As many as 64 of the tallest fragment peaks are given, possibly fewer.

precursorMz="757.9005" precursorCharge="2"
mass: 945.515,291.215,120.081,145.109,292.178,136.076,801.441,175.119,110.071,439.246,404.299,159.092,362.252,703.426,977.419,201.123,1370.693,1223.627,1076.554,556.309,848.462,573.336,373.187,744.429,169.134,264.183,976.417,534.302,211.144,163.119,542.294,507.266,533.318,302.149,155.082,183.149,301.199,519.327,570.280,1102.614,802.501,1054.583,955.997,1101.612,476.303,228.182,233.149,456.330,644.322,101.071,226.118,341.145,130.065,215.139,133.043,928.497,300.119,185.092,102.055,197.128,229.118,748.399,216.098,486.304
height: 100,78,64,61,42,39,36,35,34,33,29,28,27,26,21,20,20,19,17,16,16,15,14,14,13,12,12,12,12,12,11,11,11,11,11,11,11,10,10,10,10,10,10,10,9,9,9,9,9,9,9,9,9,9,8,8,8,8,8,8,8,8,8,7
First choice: [+144.1021]-FFMPGFAPLTSR (0.99)
PTMs: an iTRAQ 4-plex tag on the N-terminus
Molecular formula: C70[13C]3H107N16[15N]O16S
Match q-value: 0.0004
Observed mass: 1513.786 Da
Specificity: one end was not made by the enzyme
Fragment matches: y9 (945.515), F immonium (120.081), cleaved tag (145.109), b1 (292.178), y1 (175.119), b2 (439.246), y11 (1223.627), y10 (1076.554), y5-NH3 (556.309), y8 (848.462), y5 (573.336), int. PGFA (373.187), a1 (264.183), a3 (542.294), int. PGF (302.149), y9-NH3 (928.497)

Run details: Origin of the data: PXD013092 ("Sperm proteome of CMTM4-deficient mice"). Sample organism: Mus musculus. Conditions of this sample: material: sperm; itraq mix: Cmtm4 knockout and wild type. The proteins were cleaved with trypsin. MS used: Q Exactive.